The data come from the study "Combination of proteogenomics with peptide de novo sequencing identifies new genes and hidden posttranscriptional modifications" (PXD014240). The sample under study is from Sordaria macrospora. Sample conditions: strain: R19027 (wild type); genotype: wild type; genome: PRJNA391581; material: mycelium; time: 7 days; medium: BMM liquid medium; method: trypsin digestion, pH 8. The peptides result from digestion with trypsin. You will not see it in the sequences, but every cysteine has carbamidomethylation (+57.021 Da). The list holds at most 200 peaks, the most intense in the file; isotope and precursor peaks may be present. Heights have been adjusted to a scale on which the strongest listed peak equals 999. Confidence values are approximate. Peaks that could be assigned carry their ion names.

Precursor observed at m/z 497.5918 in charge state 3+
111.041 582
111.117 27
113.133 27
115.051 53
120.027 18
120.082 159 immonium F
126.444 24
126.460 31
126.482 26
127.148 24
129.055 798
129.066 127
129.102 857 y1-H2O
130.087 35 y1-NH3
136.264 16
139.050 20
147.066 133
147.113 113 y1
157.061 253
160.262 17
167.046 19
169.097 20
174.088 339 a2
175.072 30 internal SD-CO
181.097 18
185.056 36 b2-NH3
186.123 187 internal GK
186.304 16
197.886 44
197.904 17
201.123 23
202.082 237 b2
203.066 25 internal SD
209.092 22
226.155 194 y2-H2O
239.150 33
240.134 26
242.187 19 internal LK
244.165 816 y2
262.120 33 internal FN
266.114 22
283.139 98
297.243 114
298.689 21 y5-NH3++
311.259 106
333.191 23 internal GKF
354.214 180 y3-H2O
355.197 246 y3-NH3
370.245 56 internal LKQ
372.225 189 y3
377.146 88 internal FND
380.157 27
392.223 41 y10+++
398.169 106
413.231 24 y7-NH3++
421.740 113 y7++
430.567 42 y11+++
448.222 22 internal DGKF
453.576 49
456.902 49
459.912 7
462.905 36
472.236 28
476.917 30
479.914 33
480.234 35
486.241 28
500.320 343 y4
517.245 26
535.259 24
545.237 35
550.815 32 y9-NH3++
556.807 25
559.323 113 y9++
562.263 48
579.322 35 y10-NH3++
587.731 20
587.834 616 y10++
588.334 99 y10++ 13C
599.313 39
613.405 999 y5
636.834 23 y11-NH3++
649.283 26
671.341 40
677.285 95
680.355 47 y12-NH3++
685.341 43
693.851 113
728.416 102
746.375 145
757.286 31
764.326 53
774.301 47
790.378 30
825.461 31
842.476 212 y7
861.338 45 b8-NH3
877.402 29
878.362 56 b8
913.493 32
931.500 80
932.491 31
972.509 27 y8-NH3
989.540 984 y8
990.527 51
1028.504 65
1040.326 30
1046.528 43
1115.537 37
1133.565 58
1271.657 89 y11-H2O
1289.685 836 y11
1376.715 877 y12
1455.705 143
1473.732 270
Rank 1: NSDGKFNDLKQPK
Confidence in the match: almost certain
Mods: none
Calculated mass: 1489.7525 Da
Error: +0.7 ppm
Cleavages seen: 11 of 12
Protein: Heme peroxidase (SMACR_08010, A0A8S8ZUB8)
Position in protein: 108-120